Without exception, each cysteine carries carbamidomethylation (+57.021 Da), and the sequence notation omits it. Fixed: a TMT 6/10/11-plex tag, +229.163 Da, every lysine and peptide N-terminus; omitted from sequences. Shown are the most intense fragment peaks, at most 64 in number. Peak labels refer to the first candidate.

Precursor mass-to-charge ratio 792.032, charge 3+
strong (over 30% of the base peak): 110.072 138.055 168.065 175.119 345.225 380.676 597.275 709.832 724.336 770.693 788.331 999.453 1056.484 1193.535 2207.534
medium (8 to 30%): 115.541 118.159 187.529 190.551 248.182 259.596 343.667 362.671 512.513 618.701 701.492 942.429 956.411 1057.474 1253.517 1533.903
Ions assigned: 110.07 imm. H, 770.69 prec-CH4SO+++, 175.12 y1, 1056.48 y11, 709.83 y14++, 345.23 y3, 724.34 b4-CH4SO, 999.45 y10, 788.33 b4, 597.28 y12++, 1193.54 y12, 942.43 y9, 956.41 b6
Shortlist:
1) M[Oxidation]CNHPAPQHGGPPCAGDAVR 0.90
Molecular formula: C94[13C]4H153N32[15N]O30S3
Calculated mass: 2373.0728 Da
Matched intensity: 52%
Backbone bonds with an ion: 8 of 19
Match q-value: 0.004
Measured neutral mass: 2373.074 Da

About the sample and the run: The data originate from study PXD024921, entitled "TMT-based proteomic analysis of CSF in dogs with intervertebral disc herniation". The sample derives from Canis lupus familiaris. CSF proteins (35 µg) reduced, alkylated, acetone-precipitated, trypsin-digested, TMT 10-plex labelled with pooled internal standard (131); nano-LC on 50 cm PepMap C18, 120 min gradient, Q Exactive Plus positive DDA Top8. Recorded for this sample: material: cerebrospinal fluid; multiplexed groups: intervertebral disc herniation and healthy control, with pooled internal standard. Protein digestion was performed with trypsin. The mass spectrometer was Q Exactive Plus.